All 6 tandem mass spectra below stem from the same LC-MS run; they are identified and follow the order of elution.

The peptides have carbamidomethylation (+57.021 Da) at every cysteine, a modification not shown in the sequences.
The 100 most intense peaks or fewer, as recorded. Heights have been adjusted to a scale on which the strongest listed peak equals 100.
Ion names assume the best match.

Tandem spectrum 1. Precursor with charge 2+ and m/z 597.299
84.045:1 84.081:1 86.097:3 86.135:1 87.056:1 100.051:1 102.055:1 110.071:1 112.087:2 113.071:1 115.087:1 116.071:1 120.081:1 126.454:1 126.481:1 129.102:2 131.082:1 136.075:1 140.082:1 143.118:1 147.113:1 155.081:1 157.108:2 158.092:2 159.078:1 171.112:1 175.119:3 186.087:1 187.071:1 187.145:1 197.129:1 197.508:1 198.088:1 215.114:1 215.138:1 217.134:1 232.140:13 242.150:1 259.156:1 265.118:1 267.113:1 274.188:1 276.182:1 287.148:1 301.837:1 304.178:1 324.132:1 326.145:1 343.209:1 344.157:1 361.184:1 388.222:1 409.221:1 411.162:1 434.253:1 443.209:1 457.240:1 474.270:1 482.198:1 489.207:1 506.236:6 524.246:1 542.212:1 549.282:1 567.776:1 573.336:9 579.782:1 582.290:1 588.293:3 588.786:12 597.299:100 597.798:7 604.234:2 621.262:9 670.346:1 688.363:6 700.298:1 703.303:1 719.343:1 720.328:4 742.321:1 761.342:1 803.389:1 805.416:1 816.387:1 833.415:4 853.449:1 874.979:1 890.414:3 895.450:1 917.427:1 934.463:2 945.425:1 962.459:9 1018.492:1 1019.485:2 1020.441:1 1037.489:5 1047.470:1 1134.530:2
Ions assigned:
- 175.119: y1 +R
- 232.140: y2 +G
- 361.184: y3 +E
- 474.270: y4 +I
- 573.336: y5 +V
- 688.363: y6 +D
- 803.389: y7 +D
- 890.414: y8 +S
- 1037.489: y9 +F
- 304.178: b2 +RF
- 506.236: b4 +SD
- 621.262: b5 +D
- 720.328: b6 +V
- 833.415: b7 +I
- 962.459: b8 +E
- 1019.485: b9 +G
- 157.108: y1-H2O
- 158.092: y1-NH3
- 215.114: y2-NH3
- 344.157: y3-NH3
- 457.240: y4-NH3
- 670.346: y6-H2O
- 287.148: b2-NH3
- 489.207: b4-NH3
- 604.234: b5-NH3
- 703.303: b6-NH3
- 816.387: b7-NH3
- 945.425: b8-NH3
- 276.182: a2
- 805.416: a7
- 934.463: a8
- 588.293: prec-H2O^2
- 588.786: prec-NH3^2
- 597.299: prec^2
- 159.078: EG-CO internal
- 187.071: EG internal
- 84.045: immonium E-H2O
- 86.097: immonium L/I
- 102.055: immonium E
- 112.087: immonium R-NH3
- 120.081: immonium F
- 597.798: prec^2 M+1
Matches:
#1 RFSDDVIEGR [0.99]
Explained intensity: 90% | From protein: Sorting nexin-3 (SMACR_12098, A0A8S8ZN66) | Protein positions: 95-104

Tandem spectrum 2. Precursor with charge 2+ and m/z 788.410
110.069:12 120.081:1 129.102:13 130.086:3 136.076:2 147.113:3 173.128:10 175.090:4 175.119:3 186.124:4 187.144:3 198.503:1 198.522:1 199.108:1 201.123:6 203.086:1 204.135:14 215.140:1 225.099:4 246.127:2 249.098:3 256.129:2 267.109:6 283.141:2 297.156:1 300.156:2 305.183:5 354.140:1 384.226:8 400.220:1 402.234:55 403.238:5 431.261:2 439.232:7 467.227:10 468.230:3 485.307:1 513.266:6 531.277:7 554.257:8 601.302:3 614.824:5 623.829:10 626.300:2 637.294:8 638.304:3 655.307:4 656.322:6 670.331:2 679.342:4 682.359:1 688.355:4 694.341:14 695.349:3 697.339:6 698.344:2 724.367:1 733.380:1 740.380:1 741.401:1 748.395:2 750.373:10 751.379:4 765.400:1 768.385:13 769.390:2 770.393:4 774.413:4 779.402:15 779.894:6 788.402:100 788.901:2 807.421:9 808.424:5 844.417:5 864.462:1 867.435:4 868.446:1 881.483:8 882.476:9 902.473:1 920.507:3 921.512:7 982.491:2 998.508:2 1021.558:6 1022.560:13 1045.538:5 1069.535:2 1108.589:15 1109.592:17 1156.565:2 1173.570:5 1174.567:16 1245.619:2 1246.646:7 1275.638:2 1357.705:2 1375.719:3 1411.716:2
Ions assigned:
- 147.113: y1 +K
- 204.135: y2 +G
- 305.183: y3 +T
- 402.234: y4 +P
- 531.277: y5 +E
- 694.341: y6 +Y
- 807.421: y7 +I
- 920.507: y8 +I
- 1021.558: y9 +T
- 1108.589: y10 +S
- 201.123: b2 +SL
- 467.227: b4 +EH
- 554.257: b5 +S
- 655.307: b6 +T
- 768.385: b7 +I
- 881.483: b8 +I
- 1173.570: b10 +YE
- 129.102: y1-H2O
- 130.086: y1-NH3
- 186.124: y2-H2O
- 384.226: y4-H2O
- 513.266: y5-H2O
- 679.342: y12-NH3^2
- 637.294: b6-H2O
- 750.373: b7-H2O
- 173.128: a2
- 439.232: a4
- 779.402: prec-NH3^2
- 187.144: TI-CO internal
- 199.108: PT internal
- 215.140: TI internal
- 225.099: HS internal
- 249.098: EH-H2O internal
- 256.129: PTG internal
- 267.109: EH internal
- 354.140: EHS internal
- 110.069: immonium H
- 136.076: immonium Y
- 403.238: y4 M+1
- 468.230: b4 M+1
- 695.349: y6 M+1
- 751.379: b7-H2O M+1
- 769.390: b7 M+1
- 808.424: y7 M+1
- 921.512: y8 M+1
- 1022.560: y9 M+1
- 1109.592: y10 M+1
- 1174.567: b10 M+1
Matches:
#1 SLEHSTIIYEPTGK via the M+1 peak [0.99]
Explained intensity: 61% | From protein: Uncharacterized protein (SMACR_07427, A0A8S8ZP71) | Protein positions: 423-436

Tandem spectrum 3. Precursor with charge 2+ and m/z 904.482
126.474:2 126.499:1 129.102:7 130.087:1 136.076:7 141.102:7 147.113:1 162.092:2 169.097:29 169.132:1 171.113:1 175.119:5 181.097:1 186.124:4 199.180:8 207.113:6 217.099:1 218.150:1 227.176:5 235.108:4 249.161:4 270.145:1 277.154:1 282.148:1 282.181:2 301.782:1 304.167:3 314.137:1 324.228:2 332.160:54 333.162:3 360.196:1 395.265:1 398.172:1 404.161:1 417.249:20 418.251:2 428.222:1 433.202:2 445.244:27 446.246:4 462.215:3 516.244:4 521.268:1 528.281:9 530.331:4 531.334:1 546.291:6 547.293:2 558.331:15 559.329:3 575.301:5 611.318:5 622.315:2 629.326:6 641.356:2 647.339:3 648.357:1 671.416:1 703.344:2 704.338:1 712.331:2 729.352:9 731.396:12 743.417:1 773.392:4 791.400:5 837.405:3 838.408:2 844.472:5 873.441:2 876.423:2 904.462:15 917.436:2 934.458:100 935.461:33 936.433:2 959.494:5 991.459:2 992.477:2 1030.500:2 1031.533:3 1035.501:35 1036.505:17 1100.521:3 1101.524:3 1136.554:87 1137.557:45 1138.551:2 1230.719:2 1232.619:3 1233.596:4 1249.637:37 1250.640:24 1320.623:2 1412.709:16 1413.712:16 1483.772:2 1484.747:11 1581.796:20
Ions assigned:
- 175.119: y1 +R
- 521.268: y5
- 622.315: y6 +T
- 837.405: y8 +SQ
- 934.458: y9 +P
- 1035.501: y10 +T
- 1136.554: y11 +T
- 1249.637: y12 +I
- 1412.709: y13 +Y
- 227.176: b2 +LL
- 324.228: b3 +P
- 395.265: b4 +A
- 558.331: b5 +Y
- 671.416: b6 +I
- 917.436: y9-NH3
- 1232.619: y12-NH3
- 199.180: a2
- 530.331: a5
- 141.102: PA-CO internal
- 169.097: PA internal
- 207.113: AY-CO internal
- 235.108: AY internal
- 249.161: YI-CO internal
- 277.154: YI internal
- 282.181: LPA internal
- 332.160: PAY internal
- 445.244: LPAY internal
- 546.291: PAYIT internal
- 647.339: PAYITT internal
- 136.076: immonium Y
- 333.162: PAY internal M+1
- 446.246: LPAY internal M+1
- 531.334: a5 M+1
- 547.293: PAYIT internal M+1
- 559.329: b5 M+1
- 838.408: y8 M+1
- 935.461: y9 M+1
- 1036.505: y10 M+1
- 1137.557: y11 M+1
- 1138.551: y11 M+2
- 1250.640: y12 M+1
- 1413.712: y13 M+1
Matches:
#1 LLPAYITTPSQTSTSAR via the M+1 peak [0.99]
Explained intensity: 75% | From protein: Deoxycytidylate deaminase (SMACR_06538, A0A8S8ZYR3) | Protein positions: 58-74

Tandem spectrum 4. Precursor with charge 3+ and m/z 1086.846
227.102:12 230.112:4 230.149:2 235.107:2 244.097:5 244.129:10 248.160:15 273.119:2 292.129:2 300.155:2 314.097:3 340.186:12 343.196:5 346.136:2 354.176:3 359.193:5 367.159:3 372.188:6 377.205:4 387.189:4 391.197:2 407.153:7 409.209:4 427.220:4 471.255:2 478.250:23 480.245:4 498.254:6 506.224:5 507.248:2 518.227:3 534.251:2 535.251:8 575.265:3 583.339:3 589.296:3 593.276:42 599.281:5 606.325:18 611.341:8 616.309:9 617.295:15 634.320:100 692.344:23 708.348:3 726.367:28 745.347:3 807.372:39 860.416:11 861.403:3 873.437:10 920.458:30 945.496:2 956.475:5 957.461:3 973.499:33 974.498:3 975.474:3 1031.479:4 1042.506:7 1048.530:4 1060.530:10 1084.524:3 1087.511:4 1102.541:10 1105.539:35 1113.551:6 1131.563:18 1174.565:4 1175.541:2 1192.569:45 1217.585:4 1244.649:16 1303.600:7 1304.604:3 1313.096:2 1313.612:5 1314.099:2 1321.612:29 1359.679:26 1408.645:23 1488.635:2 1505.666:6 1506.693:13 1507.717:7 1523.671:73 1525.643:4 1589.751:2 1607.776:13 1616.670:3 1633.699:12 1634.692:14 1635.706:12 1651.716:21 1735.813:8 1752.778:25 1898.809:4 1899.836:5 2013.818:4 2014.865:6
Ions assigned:
- 248.160: y2 +TK
- 377.205: y3 +E
- 478.250: y4 +T
- 593.276: y5 +D
- 692.344: y6 +V
- 807.372: y7 +D
- 920.458: y8 +L
- 1105.539: y10 +GQ
- 1192.569: y11 +S
- 1321.612: y12 +E
- 1408.645: y13 +S
- 1523.671: y14 +N[Deamidated]
- 1651.716: y15 +Q
- 1752.778: y16 +T
- 1899.836: y17 +F
- 2014.865: y18 +D
- 1313.096: y24^2
- 244.129: b2 +KD
- 372.188: b3 +Q
- 535.251: b4 +Y
- 634.320: b5 +V
- 860.416: b7 +PE
- 973.499: b8 +I
- 1060.530: b9 +S
- 1131.563: b10 +A
- 1244.649: b11 +L
- 1359.679: b12 +D
- 230.149: y2-H2O
- 359.193: y3-H2O
- 575.265: y5-H2O
- 1031.479: y9-NH3
- 1174.565: y11-H2O
- 1175.541: y11-NH3
- 1303.600: y12-H2O
- 1505.666: y14-H2O
- 1634.692: y15-NH3
- 227.102: b2-NH3
- 354.176: b3-H2O
- 518.227: b4-NH3
- 616.309: b5-H2O
- 617.295: b5-NH3
- 956.475: b8-NH3
- 1113.551: b10-H2O
- 1217.585: b22-H2O^2
- 606.325: a5
- 230.112: TQ internal
- 273.119: SGQ internal
- 292.129: QY internal
- 300.155: ALD internal
- 340.186: PEI internal
- 387.189: SALD internal
- 391.197: QYV internal
- 407.153: DQY internal
- 427.220: PEIS internal
- 498.254: PEISA internal
- 506.224: DQYV internal
- 611.341: PEISAL internal
- 974.498: b8 M+1
- 1304.604: y12-H2O M+1
- 1635.706: y15-NH3 M+1
Matches:
#1 KDQYVPEISALDFTQN[Deamidated]SESGQLDVDTETK [0.98]
Explained intensity: 81% | From protein: 40S ribosomal protein S17 (SMACR_07374, A0A8S8ZJZ2) | Protein positions: 81-109

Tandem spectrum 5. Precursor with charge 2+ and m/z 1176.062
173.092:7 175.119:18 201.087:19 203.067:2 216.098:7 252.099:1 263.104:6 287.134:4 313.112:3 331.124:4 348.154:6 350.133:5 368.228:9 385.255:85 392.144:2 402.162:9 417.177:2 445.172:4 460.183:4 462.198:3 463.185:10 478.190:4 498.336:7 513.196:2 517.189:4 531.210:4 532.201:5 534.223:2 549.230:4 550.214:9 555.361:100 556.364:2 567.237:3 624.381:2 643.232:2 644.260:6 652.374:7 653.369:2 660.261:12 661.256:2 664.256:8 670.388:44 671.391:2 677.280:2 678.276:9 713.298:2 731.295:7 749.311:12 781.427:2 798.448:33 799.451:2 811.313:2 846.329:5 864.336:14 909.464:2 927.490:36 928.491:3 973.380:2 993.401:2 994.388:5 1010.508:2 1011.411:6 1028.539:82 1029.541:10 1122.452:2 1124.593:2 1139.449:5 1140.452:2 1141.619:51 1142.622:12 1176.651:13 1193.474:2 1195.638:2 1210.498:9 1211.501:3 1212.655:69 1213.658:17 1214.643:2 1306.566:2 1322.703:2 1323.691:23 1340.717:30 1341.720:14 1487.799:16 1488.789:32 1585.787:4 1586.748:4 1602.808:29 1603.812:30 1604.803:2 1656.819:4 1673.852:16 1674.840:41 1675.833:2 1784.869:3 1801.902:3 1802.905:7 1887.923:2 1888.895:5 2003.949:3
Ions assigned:
- 175.119: y1 +R
- 385.255: y3 +PI
- 498.336: y4 +I
- 555.361: y5 +G
- 670.388: y6 +N[Deamidated]
- 798.448: y7 +Q
- 927.490: y8 +E
- 1028.539: y9 +T
- 1141.619: y10 +L
- 1212.655: y11 +A
- 1340.717: y12 +Q
- 1487.799: y13 +F
- 1602.808: y14 +D
- 1673.852: y15 +A
- 1801.902: y16 +Q
- 2003.949: y18 +DS
- 201.087: b2 +AE
- 348.154: b3 +F
- 463.185: b4 +D
- 550.214: b5 +S
- 678.276: b6 +Q
- 749.311: b7 +A
- 864.336: b8 +D
- 1011.411: b9 +F
- 1139.449: b10 +Q
- 1210.498: b11 +A
- 368.228: y3-NH3
- 653.369: y6-NH3
- 781.427: y7-NH3
- 1124.593: y10-NH3
- 1195.638: y11-NH3
- 1322.703: y12-H2O
- 1323.691: y12-NH3
- 1585.787: y14-NH3
- 1656.819: y15-NH3
- 1784.869: y16-NH3
- 445.172: b4-H2O
- 532.201: b5-H2O
- 660.261: b6-H2O
- 731.295: b7-H2O
- 846.329: b8-H2O
- 993.401: b9-H2O
- 994.388: b9-NH3
- 1193.474: b11-NH3
- 1306.566: b12-NH3
- 173.092: a2
- 203.067: DS internal
- 216.098: SQ internal
- 263.104: FD internal
- 287.134: SQA internal
- 313.112: DSQ-H2O internal
- 331.124: DSQ internal
- 350.133: FDS internal
- 392.144: EFD internal
- 402.162: DSQA internal
- 462.198: QADF internal
- 478.190: FDSQ internal
- 556.364: y5 M+1
- 671.391: y6 M+1
- 799.451: y7 M+1
- 928.491: y8 M+1
- 1029.541: y9 M+1
- 1140.452: b10 M+1
- 1142.622: y10 M+1
- 1211.501: b11 M+1
- 1213.658: y11 M+1
- 1341.720: y12 M+1
- 1603.812: y14 M+1
- 1604.803: y14 M+2
Matches:
#1 AEFDSQADFQALTEQN[Deamidated]GIPIR [0.99]
Explained intensity: 85% | From protein: Phosphoribosylformylglycinamidine synthase (SMACR_03769, A0A8S8ZIR4) | Protein positions: 1259-1279

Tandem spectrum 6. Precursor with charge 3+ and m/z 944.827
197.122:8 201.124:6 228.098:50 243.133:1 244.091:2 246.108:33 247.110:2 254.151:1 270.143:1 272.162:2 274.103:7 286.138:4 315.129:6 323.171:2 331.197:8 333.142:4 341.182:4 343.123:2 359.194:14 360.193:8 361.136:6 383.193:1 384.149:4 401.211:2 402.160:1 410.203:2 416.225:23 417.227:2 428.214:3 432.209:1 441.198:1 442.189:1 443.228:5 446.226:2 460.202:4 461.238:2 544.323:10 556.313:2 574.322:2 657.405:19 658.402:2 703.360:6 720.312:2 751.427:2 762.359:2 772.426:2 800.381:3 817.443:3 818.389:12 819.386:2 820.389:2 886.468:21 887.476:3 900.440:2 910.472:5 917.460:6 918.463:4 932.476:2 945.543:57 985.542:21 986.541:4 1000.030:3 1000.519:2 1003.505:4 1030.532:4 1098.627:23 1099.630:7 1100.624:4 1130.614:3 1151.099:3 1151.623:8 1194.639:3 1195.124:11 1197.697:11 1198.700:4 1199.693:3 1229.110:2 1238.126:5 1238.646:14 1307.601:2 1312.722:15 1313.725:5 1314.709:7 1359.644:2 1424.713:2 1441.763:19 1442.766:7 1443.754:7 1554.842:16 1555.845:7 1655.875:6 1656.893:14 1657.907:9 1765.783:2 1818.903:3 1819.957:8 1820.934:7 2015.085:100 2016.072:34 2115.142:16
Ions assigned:
- 416.225: y4
- 544.323: y5 +K
- 657.405: y6 +I
- 772.426: y7 +D
- 886.468: y8 +N
- 985.542: y9 +V
- 1098.627: y10 +L
- 1197.697: y11 +V
- 1312.722: y12 +D
- 1441.763: y13 +E
- 1554.842: y14 +L
- 2015.085: y18
- 246.108: b3 +SSA
- 359.194: b4 +L
- 446.226: b5 +S
- 818.389: b9
- 228.098: b3-H2O
- 341.182: b4-H2O
- 428.214: b5-H2O
- 800.381: b9-H2O
- 1229.110: b24-NH3^2
- 331.197: a4
- 201.124: LS internal
- 243.133: LE internal
- 254.151: SAL-H2O internal
- 272.162: SAL internal
- 274.103: SGE internal
- 286.138: GEV internal
- 360.193: PVY internal
- 361.136: SSGE internal
- 383.193: GEVP internal
- 461.238: PVYT internal
- 574.322: PVYTL internal
- 247.110: b3 M+1
- 417.227: y4 M+1
- 819.386: b9 M+1
- 820.389: b9 M+2
- 887.476: y8 M+1
- 986.541: y9 M+1
- 1099.630: y10 M+1
- 1100.624: y10 M+2
- 1198.700: y11 M+1
- 1199.693: y11 M+2
- 1313.725: y12 M+1
- 1442.766: y13 M+1
- 1555.845: y14 M+1
Matches:
#1 SSALSSGEVPVYTLEDVLVNDIKGPSR [0.99]
Explained intensity: 62% | From protein: 5-hydroxyisourate hydrolase (SMACR_04493, A0A8S9A055) | Protein positions: 64-90

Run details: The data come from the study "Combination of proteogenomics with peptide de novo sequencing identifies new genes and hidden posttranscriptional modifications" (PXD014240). Derived from Sordaria macrospora. The sample: strain: R19027 (wild type); genotype: wild type; genome: PRJNA391581; material: mycelium; time: 7 days; medium: BMM liquid medium; method: trypsin digestion, pH 8. The digestion used trypsin.